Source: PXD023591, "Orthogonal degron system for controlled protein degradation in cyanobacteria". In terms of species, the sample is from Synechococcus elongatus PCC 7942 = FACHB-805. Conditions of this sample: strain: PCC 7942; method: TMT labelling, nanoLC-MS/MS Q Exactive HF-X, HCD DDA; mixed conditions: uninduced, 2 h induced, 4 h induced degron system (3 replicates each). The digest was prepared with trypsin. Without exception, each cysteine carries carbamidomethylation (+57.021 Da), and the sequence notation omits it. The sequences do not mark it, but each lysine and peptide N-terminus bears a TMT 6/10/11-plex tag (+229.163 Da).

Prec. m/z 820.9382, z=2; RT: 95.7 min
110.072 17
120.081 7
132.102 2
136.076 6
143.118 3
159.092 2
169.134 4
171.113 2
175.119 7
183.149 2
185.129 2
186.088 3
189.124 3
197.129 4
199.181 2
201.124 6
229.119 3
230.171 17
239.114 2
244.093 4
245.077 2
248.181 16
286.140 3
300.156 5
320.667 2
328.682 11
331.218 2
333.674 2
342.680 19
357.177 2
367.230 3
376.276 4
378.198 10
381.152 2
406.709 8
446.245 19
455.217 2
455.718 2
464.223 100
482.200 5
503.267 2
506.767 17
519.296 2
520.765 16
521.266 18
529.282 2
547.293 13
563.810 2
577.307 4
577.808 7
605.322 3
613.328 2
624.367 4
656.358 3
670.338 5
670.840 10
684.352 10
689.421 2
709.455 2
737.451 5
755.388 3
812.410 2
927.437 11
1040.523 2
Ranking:
* TDTHAGDILADLGL (confidence 99%)
Mods: only the fixed ones
Molecular formula: C68[13C]4H118N17[15N]O25
Precursor error: -0.1 ppm
Share of listed intensity explained: 62%
Measured neutral mass: 1639.862 Da
Order taken from the database: A10-D11
Ions assigned: 132.102 y1, 189.124 y2, 331.218 b1, 446.245 b2, 547.293 b3, 684.352 b4, 755.388 b5, 812.410 b6, 927.437 b7, 464.223 b7++, 1040.523 b8, 520.765 b8++, 577.307 b9++, 670.338 b11++, 171.113 y2-H2O, 529.282 b3-H2O, 455.217 b7-H2O++, 519.296 a3, 656.358 a4, 185.129 int. LA, 201.124 int. DI-CO, 229.119 int. DI, 239.114 int. TH, 244.093 int. AGD, 286.140 int. GDI, 300.156 int. LAD, 357.177 int. AGDI, 381.152 int. HAGD, 110.072 imm(H), 230.171 whole tag, 455.718 b7-H2O++ isotope, 521.266 b8++ isotope